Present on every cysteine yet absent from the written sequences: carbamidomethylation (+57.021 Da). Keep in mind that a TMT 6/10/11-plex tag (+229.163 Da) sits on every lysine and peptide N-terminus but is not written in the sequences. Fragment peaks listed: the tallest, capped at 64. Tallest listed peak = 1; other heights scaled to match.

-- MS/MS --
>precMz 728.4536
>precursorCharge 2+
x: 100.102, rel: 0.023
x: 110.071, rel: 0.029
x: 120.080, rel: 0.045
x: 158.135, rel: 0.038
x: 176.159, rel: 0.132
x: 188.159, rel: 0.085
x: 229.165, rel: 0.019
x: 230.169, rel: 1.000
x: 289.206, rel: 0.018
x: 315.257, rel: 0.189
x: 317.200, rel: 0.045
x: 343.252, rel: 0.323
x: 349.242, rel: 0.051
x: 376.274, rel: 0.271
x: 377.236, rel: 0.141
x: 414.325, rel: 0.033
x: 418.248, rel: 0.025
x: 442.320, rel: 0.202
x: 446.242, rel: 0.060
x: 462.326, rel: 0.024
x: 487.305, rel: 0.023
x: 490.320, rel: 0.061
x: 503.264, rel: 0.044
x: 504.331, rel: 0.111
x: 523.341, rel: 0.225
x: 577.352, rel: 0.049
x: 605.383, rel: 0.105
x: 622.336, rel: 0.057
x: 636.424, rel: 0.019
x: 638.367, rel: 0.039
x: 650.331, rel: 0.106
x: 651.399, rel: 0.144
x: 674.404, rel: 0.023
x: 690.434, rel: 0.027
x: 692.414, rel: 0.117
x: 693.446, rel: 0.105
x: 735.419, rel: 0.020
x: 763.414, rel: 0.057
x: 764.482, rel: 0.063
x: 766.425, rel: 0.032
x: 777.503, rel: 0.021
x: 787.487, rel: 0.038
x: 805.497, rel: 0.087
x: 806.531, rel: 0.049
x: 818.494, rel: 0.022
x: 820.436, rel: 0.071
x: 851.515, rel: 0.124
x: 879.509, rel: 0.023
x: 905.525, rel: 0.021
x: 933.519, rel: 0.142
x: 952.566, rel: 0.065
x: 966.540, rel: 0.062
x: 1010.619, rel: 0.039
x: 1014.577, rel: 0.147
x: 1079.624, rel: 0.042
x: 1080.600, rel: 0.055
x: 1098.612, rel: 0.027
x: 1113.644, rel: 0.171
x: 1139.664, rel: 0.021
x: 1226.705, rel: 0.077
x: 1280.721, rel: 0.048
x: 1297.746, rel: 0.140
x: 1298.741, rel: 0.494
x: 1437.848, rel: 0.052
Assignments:
m/z 376.27: y1 +K
m/z 504.33: y2 +Q
m/z 651.40: y3 +F
m/z 764.48: y4 +L
m/z 851.52: y5 +S
m/z 1014.58: y6 +Y
m/z 1113.64: y7 +V
m/z 343.25: b1 +I
m/z 442.32: b2 +V
m/z 605.38: b3 +Y
m/z 692.41: b4 +S
m/z 805.50: b5 +L
m/z 952.57: b6 +F
m/z 487.31: y2-NH3
m/z 674.40: b4-H2O
m/z 787.49: b5-H2O
m/z 315.26: a1
m/z 414.33: a2
m/z 777.50: a5
m/z 120.08: immonium F
m/z 230.17: whole tag
Ranking:
* IVYSLFQK | 99%
Modifications: only the fixed ones
Explained intensity: 53%
Bonds covered: 7 of 7
Observed mass: 1454.893 Da

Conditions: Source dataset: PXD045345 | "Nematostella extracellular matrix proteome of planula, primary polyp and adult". Biological source: Nematostella vectensis. Conditions of this sample: material: decellularized mesoglea (extracellular matrix). The digesting enzyme was trypsin. The instrument in this experiment was Q Exactive.